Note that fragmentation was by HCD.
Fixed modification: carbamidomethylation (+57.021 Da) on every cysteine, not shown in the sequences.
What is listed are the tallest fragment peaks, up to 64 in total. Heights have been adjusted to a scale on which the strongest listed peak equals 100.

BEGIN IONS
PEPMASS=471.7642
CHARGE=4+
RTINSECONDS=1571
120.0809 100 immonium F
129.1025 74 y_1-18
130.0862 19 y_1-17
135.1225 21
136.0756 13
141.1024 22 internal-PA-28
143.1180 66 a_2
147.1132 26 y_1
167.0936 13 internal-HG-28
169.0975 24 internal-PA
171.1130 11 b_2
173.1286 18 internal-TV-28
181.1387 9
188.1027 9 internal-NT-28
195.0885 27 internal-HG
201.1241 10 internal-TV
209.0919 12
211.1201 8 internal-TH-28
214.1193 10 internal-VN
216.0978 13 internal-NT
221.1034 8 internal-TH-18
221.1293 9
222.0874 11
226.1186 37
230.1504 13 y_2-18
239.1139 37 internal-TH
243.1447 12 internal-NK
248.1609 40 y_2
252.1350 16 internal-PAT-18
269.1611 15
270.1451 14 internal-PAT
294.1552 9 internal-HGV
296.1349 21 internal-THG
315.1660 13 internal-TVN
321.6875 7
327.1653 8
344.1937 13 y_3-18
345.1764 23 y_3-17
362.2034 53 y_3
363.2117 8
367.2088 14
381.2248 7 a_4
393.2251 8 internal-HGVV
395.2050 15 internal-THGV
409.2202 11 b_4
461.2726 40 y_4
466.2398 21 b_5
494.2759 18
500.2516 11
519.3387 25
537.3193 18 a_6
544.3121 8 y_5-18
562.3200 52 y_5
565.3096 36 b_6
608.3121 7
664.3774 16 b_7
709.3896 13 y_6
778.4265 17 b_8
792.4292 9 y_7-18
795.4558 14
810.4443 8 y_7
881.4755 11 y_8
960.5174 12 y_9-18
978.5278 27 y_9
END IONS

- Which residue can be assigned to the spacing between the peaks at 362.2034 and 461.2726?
  For a gap of 99.0692, the match is valine (V), with residue mass 99.0684.

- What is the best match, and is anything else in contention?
  GLTHGVVNKPATFTVNTK - 99%

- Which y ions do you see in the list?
  y1, y2, y3, y4, y5, y6, y7, y8 and y9.

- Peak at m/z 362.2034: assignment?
  Ion y_3 is the peak at m/z 362.2034: the last 3 residues (NTK), charge 1+.